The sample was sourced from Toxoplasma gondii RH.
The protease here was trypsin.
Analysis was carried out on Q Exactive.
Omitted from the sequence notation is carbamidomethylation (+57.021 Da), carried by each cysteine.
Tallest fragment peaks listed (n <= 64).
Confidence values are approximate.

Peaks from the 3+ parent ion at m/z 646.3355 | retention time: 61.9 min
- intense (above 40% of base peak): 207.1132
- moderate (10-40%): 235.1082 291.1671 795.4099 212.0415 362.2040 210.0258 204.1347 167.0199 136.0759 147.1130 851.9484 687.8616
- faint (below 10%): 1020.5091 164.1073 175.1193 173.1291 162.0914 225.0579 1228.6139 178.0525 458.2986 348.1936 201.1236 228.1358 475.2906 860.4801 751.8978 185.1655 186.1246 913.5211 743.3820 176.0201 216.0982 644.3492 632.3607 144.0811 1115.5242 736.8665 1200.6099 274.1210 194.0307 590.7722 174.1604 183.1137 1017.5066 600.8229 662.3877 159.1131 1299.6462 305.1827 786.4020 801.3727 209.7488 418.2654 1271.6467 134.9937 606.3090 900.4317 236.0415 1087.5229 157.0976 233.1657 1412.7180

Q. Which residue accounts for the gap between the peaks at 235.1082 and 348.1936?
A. The gap is 113.0854, which matches leucine or isoleucine (L/I), residue mass 113.0841.

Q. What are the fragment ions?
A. 147.1130 = y(1) +K; 204.1347 = y(2) +G; 291.1671 = y(3) +S; 362.2040 = y(4) +A; 475.2906 = y(5) +L; 913.5211 = y(10); 600.8229 = y(12)²⁺ +MR; 644.3492 = y(13)²⁺ +S; 687.8616 = y(14)²⁺ +S; 751.8978 = y(15)²⁺ +Q; 795.4099 = y(16)²⁺ +S; 851.9484 = y(17)²⁺ +L; 235.1082 = b(2) +SF; 348.1936 = b(3) +L; 186.1246 = y(2)-H2O; 743.3820 = y(15)-NH3²⁺; 786.4020 = y(16)-H2O²⁺; 207.1132 = a(2); 173.1291 = int. LS-CO; 183.1137 = int. LS-H2O; 201.1236 = int. LS; 216.0982 = int. SQ

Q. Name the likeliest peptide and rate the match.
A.
1. SFLSQSSMRPAGNVLASGK, probability 99%

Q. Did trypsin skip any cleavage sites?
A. There are none.